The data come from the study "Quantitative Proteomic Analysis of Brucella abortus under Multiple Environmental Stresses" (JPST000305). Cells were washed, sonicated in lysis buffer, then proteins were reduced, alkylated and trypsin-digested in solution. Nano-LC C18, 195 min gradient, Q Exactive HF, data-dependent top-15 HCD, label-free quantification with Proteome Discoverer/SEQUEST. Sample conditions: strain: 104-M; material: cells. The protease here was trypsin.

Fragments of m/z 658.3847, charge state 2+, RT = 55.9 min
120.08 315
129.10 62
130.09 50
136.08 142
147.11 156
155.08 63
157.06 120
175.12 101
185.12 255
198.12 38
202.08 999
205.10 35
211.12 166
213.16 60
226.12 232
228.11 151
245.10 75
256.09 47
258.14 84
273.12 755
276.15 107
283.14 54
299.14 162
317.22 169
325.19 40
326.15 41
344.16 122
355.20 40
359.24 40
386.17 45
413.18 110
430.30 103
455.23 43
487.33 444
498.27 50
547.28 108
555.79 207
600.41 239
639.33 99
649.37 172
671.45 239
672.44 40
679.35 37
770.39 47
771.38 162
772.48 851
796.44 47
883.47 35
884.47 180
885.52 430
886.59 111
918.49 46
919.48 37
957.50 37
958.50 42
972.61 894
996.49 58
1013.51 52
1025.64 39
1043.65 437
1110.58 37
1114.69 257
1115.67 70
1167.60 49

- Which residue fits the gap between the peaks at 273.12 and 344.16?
  The spacing comes out at 71.04. That corresponds to alanine (A), residue mass 71.04.

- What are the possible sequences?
  SNAASITAIGLGLK (prob. 99%)

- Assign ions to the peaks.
  y1-18 129.10, y1-17 130.09, y1 147.11, b2 202.08, b3-17 256.09, b3 273.12, y3 317.22, b4-18 326.15, b4 344.16, b5-18 413.18, y4 430.30, y5 487.33, y6 600.41, y7 671.45, y10 972.61, y11-18 1025.64, y11 1043.65, y12 1114.69

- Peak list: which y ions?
  y1, y3, y4, y5, y6, y7, y10, y11 and y12.

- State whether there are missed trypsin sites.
  None were missed.